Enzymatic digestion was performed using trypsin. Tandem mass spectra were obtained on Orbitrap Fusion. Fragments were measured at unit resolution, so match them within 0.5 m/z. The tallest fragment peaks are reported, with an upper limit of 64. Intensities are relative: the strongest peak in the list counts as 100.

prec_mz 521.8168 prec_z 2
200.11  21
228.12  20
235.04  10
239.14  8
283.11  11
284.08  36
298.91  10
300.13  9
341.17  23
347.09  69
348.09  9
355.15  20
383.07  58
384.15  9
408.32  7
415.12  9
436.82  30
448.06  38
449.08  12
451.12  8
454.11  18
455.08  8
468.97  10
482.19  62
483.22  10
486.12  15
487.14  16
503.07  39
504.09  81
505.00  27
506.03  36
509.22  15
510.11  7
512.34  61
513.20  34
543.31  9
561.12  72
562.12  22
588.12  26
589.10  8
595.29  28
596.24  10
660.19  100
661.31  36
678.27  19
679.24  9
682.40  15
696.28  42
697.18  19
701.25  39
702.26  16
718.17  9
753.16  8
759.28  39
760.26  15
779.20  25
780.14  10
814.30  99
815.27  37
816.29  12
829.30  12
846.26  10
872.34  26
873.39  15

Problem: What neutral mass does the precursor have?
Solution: Neutral mass = 2 × (m/z − 1.00728) = 1041.619 Da.

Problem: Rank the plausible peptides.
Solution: VALVVITGDR [very strong, 99%]

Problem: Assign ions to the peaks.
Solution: y3 at 347.09; y4 at 448.06; y5 at 561.12; y6 at 660.19; y7 at 759.28; y8 at 872.34; y8^2 at 436.82; b3 at 284.08; b4 at 383.07; b5 at 482.19; b6 at 595.29; b7 at 696.28; b7-H2O at 678.27; a4 at 355.15; precursor-H2O^2 at 512.34; b4 isotope at 384.15; y4 isotope at 449.08; b5 isotope at 483.22; y5 isotope at 562.12; b6 isotope at 596.24; y6 isotope at 661.31; b7-H2O isotope at 679.24; b7 isotope at 697.18; y7 isotope at 760.26; y8 isotope at 873.39

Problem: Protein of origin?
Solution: F-ATPase gamma subunit (KP509_22G059100, A0A8T2S5K9), residues 137 to 146.

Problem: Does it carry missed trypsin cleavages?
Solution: No site was missed.

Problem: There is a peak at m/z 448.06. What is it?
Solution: m/z 448.06 is identified as y4, representing the last 4 residues (TGDR), charge 1+.

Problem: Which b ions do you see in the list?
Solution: b3, b4, b5, b6 and b7.